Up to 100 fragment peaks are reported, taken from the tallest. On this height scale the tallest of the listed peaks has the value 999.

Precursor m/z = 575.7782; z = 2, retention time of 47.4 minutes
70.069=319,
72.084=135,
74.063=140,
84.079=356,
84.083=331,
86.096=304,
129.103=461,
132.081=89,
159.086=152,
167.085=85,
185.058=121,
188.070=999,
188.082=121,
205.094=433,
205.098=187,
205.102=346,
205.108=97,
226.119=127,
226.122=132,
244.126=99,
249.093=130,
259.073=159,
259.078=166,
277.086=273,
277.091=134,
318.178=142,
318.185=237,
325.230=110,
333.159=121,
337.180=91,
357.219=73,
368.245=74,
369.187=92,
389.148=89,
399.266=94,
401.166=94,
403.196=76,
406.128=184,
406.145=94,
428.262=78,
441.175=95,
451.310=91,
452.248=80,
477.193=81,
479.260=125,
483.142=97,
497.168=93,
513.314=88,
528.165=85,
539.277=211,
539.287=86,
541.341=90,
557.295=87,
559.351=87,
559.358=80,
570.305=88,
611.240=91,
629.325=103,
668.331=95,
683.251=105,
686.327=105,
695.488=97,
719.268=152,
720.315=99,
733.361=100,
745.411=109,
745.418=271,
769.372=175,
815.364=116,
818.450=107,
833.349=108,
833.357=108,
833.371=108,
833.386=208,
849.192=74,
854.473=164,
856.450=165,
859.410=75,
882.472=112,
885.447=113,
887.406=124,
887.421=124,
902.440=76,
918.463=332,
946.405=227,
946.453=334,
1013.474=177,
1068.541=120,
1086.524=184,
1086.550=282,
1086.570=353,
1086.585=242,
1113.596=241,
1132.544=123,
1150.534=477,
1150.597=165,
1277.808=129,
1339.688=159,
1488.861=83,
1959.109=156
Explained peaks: 205.098 -> y1 +W | 318.178 -> y2 +L | 559.358 -> y4 +KL | 745.418 -> y6 +AD | 277.086 -> b2 +M(+15.99)E | 406.128 -> b3 +E | 833.371 -> b7 | 946.453 -> b8 +L | 856.450 -> y7-H2O | 259.073 -> b2-H2O | 769.372 -> b7-CH4SO | 815.364 -> b7-H2O | 249.093 -> a2 | 918.463 -> a8 | 86.096 -> L/I immonium
Putative peptide: M(+15.99)EEADKLLW
Reliability: almost certain
Also possible: none
Monoisotopic mass: 1149.5376 Da
Precursor mass error: +3.7 ppm
Explained intensity: 18%
Bonds covered: 5 of 8
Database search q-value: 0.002
Precursor neutral mass: 1149.542 Da
Order not shown by the fragments: M1-E2, A4-D5, K6-L7

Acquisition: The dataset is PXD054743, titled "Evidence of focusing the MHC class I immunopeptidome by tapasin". In terms of species, the sample is from Homo sapiens. The study asks whether the peptide-editing chaperone tapasin focuses the MHC class I peptide repertoire toward high-affinity ligands. MHC class I peptides were eluted from 721.220 cells engineered to express tapasin and one of three closely related allomorphs: HLA-B*44:02 (tapasin dependent), HLA-B*44:05 (tapasin independent) or HLA-B*44:05 W147A (tapasin dependent). The peptides of each line were fractionated into pools and analysed by mass spectrometry. Sample conditions: strain: LCL 721.220; material: B-lymphoblast cell line; genotype: HLA-B*44:02 with tapasin; extract: MHC class I immunoaffinity purified peptides, acid eluted; fraction: 5. Digestion: none; peptides measured without protease treatment. Instrument for these spectra: TripleTOF 5600.